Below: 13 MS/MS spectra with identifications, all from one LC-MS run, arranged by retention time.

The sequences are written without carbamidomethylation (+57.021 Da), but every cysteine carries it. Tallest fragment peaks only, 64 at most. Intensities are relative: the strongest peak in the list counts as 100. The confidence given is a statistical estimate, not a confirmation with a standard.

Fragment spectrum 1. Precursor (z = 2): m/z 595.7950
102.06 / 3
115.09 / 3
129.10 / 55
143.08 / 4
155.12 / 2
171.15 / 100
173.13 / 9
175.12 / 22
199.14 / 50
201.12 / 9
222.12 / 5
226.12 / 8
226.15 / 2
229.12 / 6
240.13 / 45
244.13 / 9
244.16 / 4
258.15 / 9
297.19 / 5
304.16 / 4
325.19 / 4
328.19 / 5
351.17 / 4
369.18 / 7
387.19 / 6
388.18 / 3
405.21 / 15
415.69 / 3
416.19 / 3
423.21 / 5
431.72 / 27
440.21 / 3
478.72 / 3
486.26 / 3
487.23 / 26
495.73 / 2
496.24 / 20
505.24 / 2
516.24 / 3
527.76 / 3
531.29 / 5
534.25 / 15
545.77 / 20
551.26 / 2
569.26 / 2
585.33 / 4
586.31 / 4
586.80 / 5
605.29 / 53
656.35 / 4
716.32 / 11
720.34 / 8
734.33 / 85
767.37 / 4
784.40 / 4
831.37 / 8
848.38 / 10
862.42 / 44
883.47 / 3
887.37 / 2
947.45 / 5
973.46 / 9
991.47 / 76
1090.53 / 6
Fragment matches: 244.16 [y2] | 505.24 [y4] | 720.34 [y6] | 848.38 [y7] | 947.45 [y8] | 143.08 [b2] | 244.13 [b3] | 129.10 [y1-H2O] | 226.15 [y2-H2O] | 487.23 [y4-H2O] | 784.40 [y7-CH4SO] | 831.37 [y7-NH3] | 415.69 [y7-H2O^2] | 416.19 [y7-NH3^2] | 516.24 [y9-NH3^2] | 226.12 [b3-H2O] | 325.19 [b4-H2O] | 115.09 [a2] | 586.80 [parent-H2O^2]
Possible peptides:
1. AATVQNTM(ox)NPK - very likely, 90%
Molecular formula: C48H83N15O18S; Monoisotopic mass: 1189.5761 Da; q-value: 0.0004; Protein match: Ankyrin repeat and SAM domain-containing protein 4B (Anks4b, Q8K3X6)
Apparently also in the isolation window: VVEKEAETER, 2+, precursor 595.31. Ions: 175.12 [y1] | 199.14 [b2] | 304.16 [y2] | 328.19 [b3] | 405.21 [y3] | 534.25 [y4] | 585.33 [b5] | 605.29 [y5] | 734.33 [y6] | 862.42 [y7] | 991.47 [y8] | 1090.53 [y9]

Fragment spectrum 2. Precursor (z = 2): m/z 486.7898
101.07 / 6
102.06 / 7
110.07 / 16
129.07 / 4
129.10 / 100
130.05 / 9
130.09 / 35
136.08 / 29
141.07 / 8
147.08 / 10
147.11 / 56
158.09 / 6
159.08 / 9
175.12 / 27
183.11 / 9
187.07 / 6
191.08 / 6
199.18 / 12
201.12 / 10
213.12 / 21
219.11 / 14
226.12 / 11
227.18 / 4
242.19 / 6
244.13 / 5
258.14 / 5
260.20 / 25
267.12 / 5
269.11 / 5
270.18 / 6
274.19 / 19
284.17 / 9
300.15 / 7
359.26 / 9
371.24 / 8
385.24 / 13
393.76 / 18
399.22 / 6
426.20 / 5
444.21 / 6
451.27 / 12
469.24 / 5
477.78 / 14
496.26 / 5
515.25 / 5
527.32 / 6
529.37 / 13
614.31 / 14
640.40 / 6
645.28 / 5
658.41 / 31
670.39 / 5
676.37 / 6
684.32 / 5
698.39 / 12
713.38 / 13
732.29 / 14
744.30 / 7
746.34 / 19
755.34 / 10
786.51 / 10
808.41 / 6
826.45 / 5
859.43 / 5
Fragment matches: 147.11 [y1] | 260.20 [y2] | 359.26 [y3] | 529.37 [y5] | 658.41 [y6] | 786.51 [y7] | 393.76 [y7^2] | 451.27 [y8^2] | 187.07 [b2] | 444.21 [b4] | 515.25 [b5] | 614.31 [b6] | 713.38 [b7] | 129.10 [y1-H2O] | 130.09 [y1-NH3] | 242.19 [y2-H2O] | 640.40 [y6-H2O] | 385.24 [y7-NH3^2] | 426.20 [b4-H2O] | 159.08 [a2] | 270.18 [internal-AVV] | 300.15 [internal-EAV] | 399.22 [internal-EAVV] | 102.06 [imm E]
Possible peptides:
1. ADKEAVVLK - near certain, 99%
Molecular formula: C43H77N11O14; Monoisotopic mass: 971.5651 Da; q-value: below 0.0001; Protein match: Peroxisomal membrane protein 11A (Pex11a, Q9Z211)

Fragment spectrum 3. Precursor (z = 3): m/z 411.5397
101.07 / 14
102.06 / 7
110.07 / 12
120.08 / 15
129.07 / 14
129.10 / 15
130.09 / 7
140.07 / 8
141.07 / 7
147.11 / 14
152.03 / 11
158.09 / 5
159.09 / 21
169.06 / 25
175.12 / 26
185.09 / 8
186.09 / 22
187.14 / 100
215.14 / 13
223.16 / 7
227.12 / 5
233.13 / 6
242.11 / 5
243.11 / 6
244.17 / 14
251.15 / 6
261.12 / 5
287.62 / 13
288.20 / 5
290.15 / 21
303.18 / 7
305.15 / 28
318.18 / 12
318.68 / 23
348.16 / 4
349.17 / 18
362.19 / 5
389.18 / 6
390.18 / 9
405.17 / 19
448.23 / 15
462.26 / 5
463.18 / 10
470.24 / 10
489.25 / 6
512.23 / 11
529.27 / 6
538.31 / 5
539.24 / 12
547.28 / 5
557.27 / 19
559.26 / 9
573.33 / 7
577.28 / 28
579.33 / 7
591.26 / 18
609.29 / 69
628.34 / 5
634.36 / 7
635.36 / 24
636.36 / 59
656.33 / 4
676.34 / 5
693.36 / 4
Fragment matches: 175.12 [y1] | 288.20 [y2] | 448.23 [y3] | 577.28 [y4] | 676.34 [y5] | 470.24 [b4] | 557.27 [b5] | 656.33 [b6] | 158.09 [y1-NH3] | 559.26 [y4-H2O] | 227.12 [b2-NH3] | 529.27 [a5] | 628.34 [a6] | 102.06 [imm E]
Possible peptides:
1. SRPESVECIR - very likely, 90%
Molecular formula: C49H85N17O18S; Monoisotopic mass: 1231.5979 Da; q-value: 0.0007; Protein match: Extracellular calcium-sensing receptor (Casr, Q9QY96)

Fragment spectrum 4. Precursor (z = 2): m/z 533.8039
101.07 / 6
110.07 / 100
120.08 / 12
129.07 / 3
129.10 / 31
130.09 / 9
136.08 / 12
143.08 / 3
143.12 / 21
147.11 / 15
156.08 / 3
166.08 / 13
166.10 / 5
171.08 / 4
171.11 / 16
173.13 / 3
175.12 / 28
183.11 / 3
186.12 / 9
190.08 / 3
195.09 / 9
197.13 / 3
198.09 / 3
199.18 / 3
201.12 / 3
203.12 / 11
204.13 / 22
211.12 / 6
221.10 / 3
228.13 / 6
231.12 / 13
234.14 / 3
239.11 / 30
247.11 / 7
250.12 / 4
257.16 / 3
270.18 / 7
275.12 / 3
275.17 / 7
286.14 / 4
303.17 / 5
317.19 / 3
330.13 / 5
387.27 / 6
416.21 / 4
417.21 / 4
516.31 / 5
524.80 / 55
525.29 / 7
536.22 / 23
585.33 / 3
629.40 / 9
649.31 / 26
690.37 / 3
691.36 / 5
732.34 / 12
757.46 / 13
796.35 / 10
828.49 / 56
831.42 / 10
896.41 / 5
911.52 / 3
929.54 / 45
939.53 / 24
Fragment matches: 175.12 [y1] | 387.27 [y3] | 629.40 [y5] | 757.46 [y6] | 828.49 [y7] | 929.54 [y8] | 239.11 [b2] | 257.16 [y2-NH3] | 221.10 [b2-H2O] | 211.12 [a2] | 524.80 [parent-H2O^2] | 525.29 [parent-NH3^2] | 101.07 [imm Q] | 110.07 [imm H]
Possible peptides:
1. HTAQIEIVR - near certain, 99%
Molecular formula: C46H79N15O14; Monoisotopic mass: 1065.5931 Da; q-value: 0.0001
Apparently also in the isolation window: AVVM(ox)ISCNR, 2+, precursor 533.26. Ions: 171.11 [b2] | 270.18 [b3] | 417.21 [b4] | 536.22 [y4] | 649.31 [y5] | 796.35 [y6]

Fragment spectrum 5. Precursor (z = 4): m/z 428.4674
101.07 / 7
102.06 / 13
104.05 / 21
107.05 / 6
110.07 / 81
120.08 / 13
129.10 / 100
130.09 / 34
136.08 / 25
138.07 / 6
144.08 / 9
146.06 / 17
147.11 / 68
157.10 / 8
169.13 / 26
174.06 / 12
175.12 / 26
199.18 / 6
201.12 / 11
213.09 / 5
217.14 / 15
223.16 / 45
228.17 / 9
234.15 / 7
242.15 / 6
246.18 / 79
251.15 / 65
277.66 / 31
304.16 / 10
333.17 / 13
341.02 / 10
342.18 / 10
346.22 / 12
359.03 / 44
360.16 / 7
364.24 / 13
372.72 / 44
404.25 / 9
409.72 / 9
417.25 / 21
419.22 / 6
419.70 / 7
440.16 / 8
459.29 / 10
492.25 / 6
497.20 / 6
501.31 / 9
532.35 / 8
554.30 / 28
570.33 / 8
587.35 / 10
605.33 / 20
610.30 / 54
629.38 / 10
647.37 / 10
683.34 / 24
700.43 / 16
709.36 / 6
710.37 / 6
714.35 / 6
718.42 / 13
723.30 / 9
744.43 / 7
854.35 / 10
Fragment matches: 147.11 [y1] | 234.15 [y2] | 404.25 [y4] | 532.35 [y5] | 647.37 [y6] | 744.43 [y7] | 372.72 [y7^2] | 129.10 [y1-H2O] | 130.09 [y1-NH3] | 217.14 [a2] | 102.06 [imm E] | 104.05 [imm M] | 110.07 [imm H]
Possible peptides:
1. LMNNHIEDPDKGLSK - very likely, 90%
Molecular formula: C72H119N21O25S; Monoisotopic mass: 1709.8407 Da; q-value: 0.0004; Protein match: Polypeptide N-acetylgalactosaminyltransferase 11 (Galnt11, Q921L8)

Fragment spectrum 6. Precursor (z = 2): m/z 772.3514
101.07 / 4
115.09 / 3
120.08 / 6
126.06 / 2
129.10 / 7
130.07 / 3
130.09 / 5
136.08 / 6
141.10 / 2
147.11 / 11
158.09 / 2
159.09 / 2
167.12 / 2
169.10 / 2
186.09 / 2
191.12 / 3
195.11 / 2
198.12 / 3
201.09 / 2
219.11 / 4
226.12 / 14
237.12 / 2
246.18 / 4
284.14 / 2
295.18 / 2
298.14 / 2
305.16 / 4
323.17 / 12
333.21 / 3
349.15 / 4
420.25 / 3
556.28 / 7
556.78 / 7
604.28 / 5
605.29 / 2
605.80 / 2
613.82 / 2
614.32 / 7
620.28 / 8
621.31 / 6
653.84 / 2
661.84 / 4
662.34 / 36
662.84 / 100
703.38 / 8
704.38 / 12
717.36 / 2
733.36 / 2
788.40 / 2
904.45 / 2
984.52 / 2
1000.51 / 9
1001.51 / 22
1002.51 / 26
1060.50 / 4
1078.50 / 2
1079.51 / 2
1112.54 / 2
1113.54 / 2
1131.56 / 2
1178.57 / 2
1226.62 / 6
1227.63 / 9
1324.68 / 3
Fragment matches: 147.11 [y1] | 604.28 [y5] | 717.36 [y6] | 788.40 [y7] | 186.09 [b2] | 349.15 [b3] | 129.10 [y1-H2O] | 130.09 [y1-NH3] | 984.52 [y9-CH4SO] | 158.09 [a2] | 136.08 [imm Y]
Possible peptides:
1. NAYM(ox)M(ox)IALPNMDK - very likely, 90%
Molecular formula: C65H106N16O21S3; Monoisotopic mass: 1542.6881 Da; Protein match: Kynurenine 3-monooxygenase (Kmo, Q91WN4)

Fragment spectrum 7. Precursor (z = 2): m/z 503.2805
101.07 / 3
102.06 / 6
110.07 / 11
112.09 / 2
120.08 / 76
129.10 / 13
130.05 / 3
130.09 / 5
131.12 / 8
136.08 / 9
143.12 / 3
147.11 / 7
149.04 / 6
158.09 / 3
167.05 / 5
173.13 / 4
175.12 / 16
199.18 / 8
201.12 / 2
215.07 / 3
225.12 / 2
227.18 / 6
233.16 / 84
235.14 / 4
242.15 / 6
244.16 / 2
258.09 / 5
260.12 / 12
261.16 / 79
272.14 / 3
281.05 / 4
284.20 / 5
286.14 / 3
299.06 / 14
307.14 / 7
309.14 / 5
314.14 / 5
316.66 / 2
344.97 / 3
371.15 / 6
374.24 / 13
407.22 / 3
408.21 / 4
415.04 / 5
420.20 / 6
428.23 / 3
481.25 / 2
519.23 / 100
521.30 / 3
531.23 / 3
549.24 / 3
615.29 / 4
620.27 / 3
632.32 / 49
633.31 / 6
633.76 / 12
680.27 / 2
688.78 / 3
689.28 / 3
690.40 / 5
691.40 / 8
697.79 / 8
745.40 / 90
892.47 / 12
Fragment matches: 175.12 [y1] | 519.23 [y4] | 260.12 [y4^2] | 632.32 [y5] | 316.66 [y5^2] | 745.40 [y6] | 892.47 [y7] | 261.16 [b2] | 374.24 [b3] | 158.09 [y1-NH3] | 615.29 [y5-NH3] | 233.16 [a2] | 199.18 [internal-IL-CO] | 227.18 [internal-IL] | 258.09 [internal-PC] | 112.09 [imm R-NH3] | 120.08 [imm F]
Possible peptides:
1. LFILPCSR - near certain, 98%
Molecular formula: C46H76N12O11S; Monoisotopic mass: 1004.5477 Da; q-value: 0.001

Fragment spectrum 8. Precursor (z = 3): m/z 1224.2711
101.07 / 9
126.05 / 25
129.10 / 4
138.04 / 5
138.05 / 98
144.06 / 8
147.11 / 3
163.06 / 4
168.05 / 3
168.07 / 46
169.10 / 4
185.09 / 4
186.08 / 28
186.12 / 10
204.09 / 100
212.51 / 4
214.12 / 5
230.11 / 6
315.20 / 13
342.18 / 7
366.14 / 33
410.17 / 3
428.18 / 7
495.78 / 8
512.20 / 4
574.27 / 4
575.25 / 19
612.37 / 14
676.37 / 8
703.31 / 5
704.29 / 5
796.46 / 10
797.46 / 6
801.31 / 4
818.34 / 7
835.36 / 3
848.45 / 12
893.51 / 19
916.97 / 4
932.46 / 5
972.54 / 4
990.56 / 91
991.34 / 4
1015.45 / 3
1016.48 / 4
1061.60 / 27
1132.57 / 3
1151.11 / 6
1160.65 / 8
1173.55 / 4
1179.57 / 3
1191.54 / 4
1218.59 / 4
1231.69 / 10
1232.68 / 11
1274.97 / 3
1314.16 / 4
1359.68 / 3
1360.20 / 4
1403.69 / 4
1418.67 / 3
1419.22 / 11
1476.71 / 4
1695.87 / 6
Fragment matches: 147.11 [y1] | 315.20 [y3] | 612.37 [y6] | 796.46 [y8] | 893.51 [y9] | 990.56 [y10] | 495.78 [y10^2] | 1061.60 [y11] | 1231.69 [y13] | 230.11 [b2] | 835.36 [b7] | 129.10 [y1-H2O] | 972.54 [y10-H2O] | 428.18 [b4-NH3] | 574.27 [b5-H2O] | 575.25 [b5-NH3] | 703.31 [b6-H2O] | 704.29 [b6-NH3] | 818.34 [b7-NH3] | 1191.54 [b10-NH3] | 101.07 [a1] | 1218.59 [parent-NH3^3]
Possible peptides:
1. QTTNFENPIYAEMDTEQKEAVAVAPPPSPSLPAK - very likely, 90%
Molecular formula: C162H252N40O55S; Monoisotopic mass: 3669.7872 Da; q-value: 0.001; Protein match: Low-density lipoprotein receptor-related protein 2 (Lrp2, A2ARV4)

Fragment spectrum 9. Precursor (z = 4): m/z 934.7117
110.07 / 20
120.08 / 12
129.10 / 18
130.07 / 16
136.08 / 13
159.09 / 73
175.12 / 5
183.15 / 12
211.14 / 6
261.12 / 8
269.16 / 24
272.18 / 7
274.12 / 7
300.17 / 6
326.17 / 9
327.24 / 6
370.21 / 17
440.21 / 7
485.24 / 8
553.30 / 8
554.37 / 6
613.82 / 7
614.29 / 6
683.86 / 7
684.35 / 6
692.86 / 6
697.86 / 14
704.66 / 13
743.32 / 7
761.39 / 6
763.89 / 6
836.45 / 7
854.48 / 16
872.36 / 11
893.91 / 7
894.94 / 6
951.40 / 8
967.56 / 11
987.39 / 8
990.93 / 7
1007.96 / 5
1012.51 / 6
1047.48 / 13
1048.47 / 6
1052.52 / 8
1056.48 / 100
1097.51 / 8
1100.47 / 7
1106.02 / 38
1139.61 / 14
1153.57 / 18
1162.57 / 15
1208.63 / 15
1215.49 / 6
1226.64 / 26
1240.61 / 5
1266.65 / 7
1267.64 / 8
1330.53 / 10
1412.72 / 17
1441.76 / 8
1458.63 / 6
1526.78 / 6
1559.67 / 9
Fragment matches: 269.16 [y2] | 370.21 [y3] | 485.24 [y4] | 743.32 [y6] | 872.36 [y7] | 987.39 [y8] | 1100.47 [y9] | 1215.49 [y10] | 1330.53 [y11] | 1458.63 [y12] | 1559.67 [y13] | 893.91 [y15^2] | 951.40 [y16^2] | 1007.96 [y17^2] | 1056.48 [y18^2] | 704.66 [y18^3] | 1106.02 [y19^2] | 1162.57 [y20^2] | 327.24 [b3] | 554.37 [b5] | 854.48 [b8] | 967.56 [b9] | 1139.61 [b11] | 1226.64 [b12] | 613.82 [b12^2] | 1412.72 [b13] | 1047.48 [y18-H2O^2] | 1097.51 [y19-NH3^2] | 1153.57 [y20-H2O^2] | 211.14 [b2-NH3] | 836.45 [b8-H2O] | 1208.63 [b12-H2O] | 697.86 [b13-H2O^2] | 272.18 [internal-WI-CO] | 274.12 [internal-SW] | 300.17 [internal-WI] | 326.17 [internal-PLD] | 440.21 [internal-PLDN] | 553.30 [internal-PLDNL] | 110.07 [imm H] | 159.09 [imm W]
Possible peptides:
1. KVVNLNGELGDSWIVPLDNLTKDDLDEEEDTHL - near certain, 99%
Molecular formula: C162H255N41O60; Monoisotopic mass: 3734.8163 Da; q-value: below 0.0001; Protein match: Podocalyxin (Podxl, Q9R0M4)

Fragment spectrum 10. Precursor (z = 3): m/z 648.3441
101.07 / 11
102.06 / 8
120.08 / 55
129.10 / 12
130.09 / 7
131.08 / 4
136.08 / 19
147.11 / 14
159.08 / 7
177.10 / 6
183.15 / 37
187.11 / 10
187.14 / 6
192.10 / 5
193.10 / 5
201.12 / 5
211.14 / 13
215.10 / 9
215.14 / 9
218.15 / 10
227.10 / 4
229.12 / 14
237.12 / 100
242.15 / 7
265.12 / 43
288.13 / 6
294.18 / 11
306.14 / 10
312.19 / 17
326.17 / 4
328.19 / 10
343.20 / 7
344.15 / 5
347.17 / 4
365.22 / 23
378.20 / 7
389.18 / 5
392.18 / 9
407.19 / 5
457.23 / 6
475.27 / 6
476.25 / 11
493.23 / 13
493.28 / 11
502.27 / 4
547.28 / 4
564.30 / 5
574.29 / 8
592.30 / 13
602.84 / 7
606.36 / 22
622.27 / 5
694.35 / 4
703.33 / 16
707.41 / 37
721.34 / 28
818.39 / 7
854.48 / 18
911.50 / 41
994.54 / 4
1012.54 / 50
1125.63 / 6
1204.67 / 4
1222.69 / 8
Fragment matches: 147.11 [y1] | 218.15 [y2] | 365.22 [y3] | 606.36 [y5] | 707.41 [y6] | 854.48 [y7] | 911.50 [y8] | 1012.54 [y9] | 1125.63 [y10] | 1222.69 [y11] | 265.12 [b2] | 378.20 [b3] | 493.23 [b4] | 592.30 [b5] | 721.34 [b6] | 818.39 [b7] | 129.10 [y1-H2O] | 130.09 [y1-NH3] | 201.12 [y2-NH3] | 475.27 [y4-H2O] | 476.25 [y4-NH3] | 994.54 [y9-H2O] | 1204.67 [y11-H2O] | 602.84 [y11-H2O^2] | 574.29 [b5-H2O] | 703.33 [b6-H2O] | 237.12 [a2] | 564.30 [a5] | 131.08 [internal-TG-CO] | 159.08 [internal-TG] | 183.15 [internal-PI-CO] | 187.11 [internal-DV-CO] | 187.14 [internal-IT-CO] | 211.14 [internal-PI] | 215.10 [internal-DV] | 215.14 [internal-IT] | 227.10 [internal-EP] | 229.12 [internal-LD] | 242.15 [internal-LQ] | 288.13 [internal-TGF-H2O] | 294.18 [internal-PIT-H2O] | 306.14 [internal-TGF] | 312.19 [internal-PIT] | 326.17 [internal-VEP] | 328.19 [internal-LDV] | 343.20 [internal-TLQ] | 344.15 [internal-DVE] | 347.17 [internal-QFA] | 392.18 [internal-YLD] | 407.19 [internal-TGFT] | 457.23 [internal-LDVE] | 101.07 [imm Q] | 102.06 [imm E] | 120.08 [imm F] | 136.08 [imm Y]
Possible peptides:
1. TYLDVEPITGFTLQFAK - near certain, 99%
Molecular formula: C92H139N19O27; Monoisotopic mass: 1942.0088 Da; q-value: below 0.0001; Protein match: Platelet glycoprotein 4 (Cd36, Q08857)

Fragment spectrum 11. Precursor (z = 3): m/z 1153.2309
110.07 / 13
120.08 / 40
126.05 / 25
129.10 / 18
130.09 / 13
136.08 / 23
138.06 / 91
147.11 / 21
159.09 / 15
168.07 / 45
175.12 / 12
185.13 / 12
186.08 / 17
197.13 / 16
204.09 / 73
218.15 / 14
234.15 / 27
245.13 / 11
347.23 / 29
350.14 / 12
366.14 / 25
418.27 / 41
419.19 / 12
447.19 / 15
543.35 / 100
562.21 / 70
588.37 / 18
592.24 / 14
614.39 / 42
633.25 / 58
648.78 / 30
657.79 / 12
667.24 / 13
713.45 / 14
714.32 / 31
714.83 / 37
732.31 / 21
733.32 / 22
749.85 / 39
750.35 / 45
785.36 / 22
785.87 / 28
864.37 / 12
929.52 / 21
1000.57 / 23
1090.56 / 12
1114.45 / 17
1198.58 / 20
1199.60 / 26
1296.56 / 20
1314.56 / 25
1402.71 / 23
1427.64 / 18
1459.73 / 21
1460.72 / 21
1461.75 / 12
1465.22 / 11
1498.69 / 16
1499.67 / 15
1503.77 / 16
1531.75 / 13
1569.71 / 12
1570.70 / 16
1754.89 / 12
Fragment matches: 147.11 [y1] | 234.15 [y2] | 347.23 [y3] | 543.35 [y5] | 614.39 [y6] | 713.45 [y7] | 929.52 [y9] | 1000.57 [y10] | 1402.71 [y13] | 1459.73 [y14] | 1114.45 [b9] | 1314.56 [b11] | 657.79 [b11^2] | 1427.64 [b12] | 714.32 [b12^2] | 1498.69 [b13] | 749.85 [b13^2] | 1569.71 [b14] | 785.36 [b14^2] | 129.10 [y1-H2O] | 130.09 [y1-NH3] | 592.24 [b10-H2O^2] | 1296.56 [b11-H2O] | 648.78 [b11-H2O^2] | 110.07 [imm H] | 159.09 [imm W] | 714.83 [b12^2+i] | 750.35 [b13^2+i] | 785.87 [b14^2+i] | 1460.72 [y14+i]
Possible peptides:
1. (pyro)-QHTASWM(ox)CLSLLAALASSAGDTWASEVAPVLSK - very likely, 90%
Molecular formula: C152H237N39O49S2; Monoisotopic mass: 3456.6694 Da; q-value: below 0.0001; Protein match: Transmembrane protein 19 (Tmem19, Q91W52)

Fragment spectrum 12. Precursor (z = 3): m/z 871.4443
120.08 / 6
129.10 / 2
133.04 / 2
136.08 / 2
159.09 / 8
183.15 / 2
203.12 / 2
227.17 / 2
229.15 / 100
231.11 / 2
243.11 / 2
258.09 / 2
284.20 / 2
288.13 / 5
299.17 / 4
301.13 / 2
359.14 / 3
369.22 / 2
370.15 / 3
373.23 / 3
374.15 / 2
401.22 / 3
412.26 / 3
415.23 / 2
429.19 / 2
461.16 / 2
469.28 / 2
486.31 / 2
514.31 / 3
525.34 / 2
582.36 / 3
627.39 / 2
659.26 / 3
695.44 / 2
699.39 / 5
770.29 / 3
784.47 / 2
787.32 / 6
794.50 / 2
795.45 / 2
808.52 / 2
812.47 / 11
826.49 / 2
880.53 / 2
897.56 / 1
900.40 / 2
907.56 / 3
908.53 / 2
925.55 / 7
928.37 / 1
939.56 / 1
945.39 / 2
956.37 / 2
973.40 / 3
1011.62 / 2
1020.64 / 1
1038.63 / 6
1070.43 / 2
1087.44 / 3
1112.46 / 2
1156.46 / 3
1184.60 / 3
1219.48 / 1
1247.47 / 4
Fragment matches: 229.15 [y2] | 231.11 [b2] | 288.13 [b3] | 401.22 [b4] | 514.31 [b5] | 699.39 [b7] | 812.47 [b8] | 925.55 [b9] | 1038.63 [b10] | 795.45 [b8-NH3] | 907.56 [b9-H2O] | 908.53 [b9-NH3] | 1020.64 [b10-H2O] | 203.12 [a2] | 373.23 [a4] | 486.31 [a5] | 897.56 [a9] | 227.17 [internal-LL] | 243.11 [internal-NQ] | 258.09 [internal-PC] | 284.20 [internal-GLL] | 299.17 [internal-LGQ] | 301.13 [internal-WN] | 359.14 [internal-PCT] | 374.15 [internal-NCV] | 412.26 [internal-LLGQ] | 429.19 [internal-WNQ] | 659.26 [internal-PCTWN] | 787.32 [internal-PCTWNQ] | 133.04 [imm C(cam)] | 159.09 [imm W]
Possible peptides:
1. MVGLLGQILLPCTWNQWNCVPL - very likely, 90%
Molecular formula: C119H186N30O30S3; Monoisotopic mass: 2611.3113 Da; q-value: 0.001; Protein match: Glycine N-acyltransferase-like protein Keg1 (Keg1, Q9DCY0)

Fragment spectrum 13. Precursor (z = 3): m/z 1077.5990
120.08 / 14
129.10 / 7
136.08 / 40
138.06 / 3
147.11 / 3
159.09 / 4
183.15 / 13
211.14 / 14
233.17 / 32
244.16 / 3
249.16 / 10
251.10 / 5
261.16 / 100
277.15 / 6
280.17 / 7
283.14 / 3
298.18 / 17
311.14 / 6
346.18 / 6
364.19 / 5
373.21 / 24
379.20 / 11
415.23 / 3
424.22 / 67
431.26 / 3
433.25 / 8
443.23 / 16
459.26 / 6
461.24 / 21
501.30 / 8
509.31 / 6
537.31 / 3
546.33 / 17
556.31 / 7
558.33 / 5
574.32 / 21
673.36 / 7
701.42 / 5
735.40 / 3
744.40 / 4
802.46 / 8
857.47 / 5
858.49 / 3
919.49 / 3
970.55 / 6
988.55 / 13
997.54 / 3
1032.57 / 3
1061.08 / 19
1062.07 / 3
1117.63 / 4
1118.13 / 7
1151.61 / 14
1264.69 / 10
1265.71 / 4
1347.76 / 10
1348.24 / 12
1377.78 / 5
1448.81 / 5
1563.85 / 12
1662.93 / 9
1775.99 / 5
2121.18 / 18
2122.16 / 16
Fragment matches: 147.11 [y1] | 373.21 [y3] | 501.30 [y4] | 701.42 [y6] | 802.46 [y7] | 988.55 [y8] | 1151.61 [y9] | 1264.69 [y10] | 1377.78 [y11] | 1448.81 [y12] | 1563.85 [y13] | 1662.93 [y14] | 1775.99 [y15] | 2121.18 [y18] | 1061.08 [y18^2] | 1117.63 [y19^2] | 1347.76 [y23^2] | 261.16 [b2] | 424.22 [b3] | 537.31 [b4] | 997.54 [b8] | 129.10 [y1-H2O] | 233.17 [a2] | 509.31 [a4] | 183.15 [internal-LP-CO] | 211.14 [internal-LP] | 249.16 [internal-YL-CO] | 251.10 [internal-SY] | 277.15 [internal-YL] | 280.17 [internal-PLS-H2O] | 283.14 [internal-FY-CO] | 298.18 [internal-PLS] | 311.14 [internal-FY] | 346.18 [internal-PTF] | 364.19 [internal-LSY] | 459.26 [internal-LPTF] | 461.24 [internal-PLSY] | 558.33 [internal-PTFLV] | 574.32 [internal-PLSYL] | 673.36 [internal-PTFLVD] | 120.08 [imm F] | 136.08 [imm Y] | 159.09 [imm W] | 1118.13 [y19^2+i]
Possible peptides:
1. LFYLPLSYLPTFLVDALLYWTSLKPEK - near certain, 99%
Molecular formula: C162H240N30O39; Monoisotopic mass: 3229.7719 Da; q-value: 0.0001

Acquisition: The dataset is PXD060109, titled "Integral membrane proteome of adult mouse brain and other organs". This sample is of Mus musculus origin. Experimental condition: genotype: wild type; material: kidney; extract: integral membrane fraction (carbonate-extracted); time: adult. Protease used: trypsin.